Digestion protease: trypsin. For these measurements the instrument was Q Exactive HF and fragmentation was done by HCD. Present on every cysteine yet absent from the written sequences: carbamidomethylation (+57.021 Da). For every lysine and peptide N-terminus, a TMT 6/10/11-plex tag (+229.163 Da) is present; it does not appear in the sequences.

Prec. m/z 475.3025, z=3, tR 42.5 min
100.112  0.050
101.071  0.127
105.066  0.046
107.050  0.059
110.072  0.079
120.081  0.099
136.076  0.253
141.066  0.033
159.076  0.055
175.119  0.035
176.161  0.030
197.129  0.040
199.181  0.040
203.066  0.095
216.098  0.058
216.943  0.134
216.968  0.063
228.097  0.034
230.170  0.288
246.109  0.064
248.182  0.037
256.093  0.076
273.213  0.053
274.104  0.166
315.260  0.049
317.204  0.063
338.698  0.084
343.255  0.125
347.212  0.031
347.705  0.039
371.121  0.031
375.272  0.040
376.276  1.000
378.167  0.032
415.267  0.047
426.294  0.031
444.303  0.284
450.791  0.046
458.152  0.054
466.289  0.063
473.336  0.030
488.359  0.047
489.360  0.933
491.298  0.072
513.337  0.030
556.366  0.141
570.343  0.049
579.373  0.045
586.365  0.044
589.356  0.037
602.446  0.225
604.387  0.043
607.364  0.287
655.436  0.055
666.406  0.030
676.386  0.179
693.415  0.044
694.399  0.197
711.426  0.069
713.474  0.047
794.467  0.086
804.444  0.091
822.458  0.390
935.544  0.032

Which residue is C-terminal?
K, that is, lysine.

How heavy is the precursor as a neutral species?
1422.886 Da, found by subtracting 1.00728 from the m/z and multiplying the difference by 3.

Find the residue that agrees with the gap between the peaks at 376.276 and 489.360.
With a residue mass of 113.084, leucine or isoleucine (L/I) matches the gap of 113.084.

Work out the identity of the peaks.
| m/z | ion |
|---|---|
| 101.071 | imm. Q |
| 136.076 | imm. Y |
| 216.098 | internal SQ |
| 230.170 | intact tag |
| 315.260 | a1 |
| 343.255 | b1 |
| 376.276 | y1 |
| 426.294 | b2-H2O |
| 444.303 | b2 |
| 489.360 | y2 |
| 579.373 | a3 |
| 589.356 | b3-H2O |
| 602.446 | y3 |
| 607.364 | b3 |
| 666.406 | a4 |
| 676.386 | b4-H2O |
| 694.399 | b4 |
| 713.474 | y4-NH3 |
| 794.467 | a5 |
| 804.444 | b5-H2O |
| 822.458 | b5 |
| 935.544 | b6 |

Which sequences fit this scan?
ITYSQIIK
P(correct): 99%

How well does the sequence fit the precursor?
The expected m/z is 475.3023, making the error +0.3 ppm.

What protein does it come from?
Rab proteins geranylgeranyltransferase component A 1 (Chm, P37727), residues 212 to 219.